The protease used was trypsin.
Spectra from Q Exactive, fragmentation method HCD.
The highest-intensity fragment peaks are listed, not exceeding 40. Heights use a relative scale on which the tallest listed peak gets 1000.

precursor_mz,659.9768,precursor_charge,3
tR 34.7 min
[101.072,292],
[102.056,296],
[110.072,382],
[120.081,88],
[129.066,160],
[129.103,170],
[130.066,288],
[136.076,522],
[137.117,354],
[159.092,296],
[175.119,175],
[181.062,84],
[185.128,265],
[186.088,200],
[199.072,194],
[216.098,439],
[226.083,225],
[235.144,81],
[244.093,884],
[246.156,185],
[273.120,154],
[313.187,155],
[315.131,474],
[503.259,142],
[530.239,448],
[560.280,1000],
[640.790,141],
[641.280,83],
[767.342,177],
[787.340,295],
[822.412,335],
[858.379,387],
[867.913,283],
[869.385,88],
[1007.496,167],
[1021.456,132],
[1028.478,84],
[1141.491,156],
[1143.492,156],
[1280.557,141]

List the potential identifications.
NEAIQAAHDAVAQEGQC[Carbamidomethyl]R[Label:13C(6)15N(4)] (0.99)

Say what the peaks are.
244.093: b2+, 315.131: b3+, 530.239: y4+, 216.098: a2+, 858.379: y7+, 110.072: immonium H, 102.056: immonium E, 787.340: y6+, 101.072: immonium Q, 867.913: y16++, 185.128: y1+, 226.083: b2-H2O+, 186.088: int. GQ, 767.342: y14-NH3++, 1143.492: y10+, 313.187: int. AIQ, 1280.557: y11+, 640.790: y11++, 1021.456: b10+, 1028.478: y9+, 641.280: y5-H2O+

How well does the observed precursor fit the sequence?
Computed m/z 659.9739, giving +4.4 ppm error.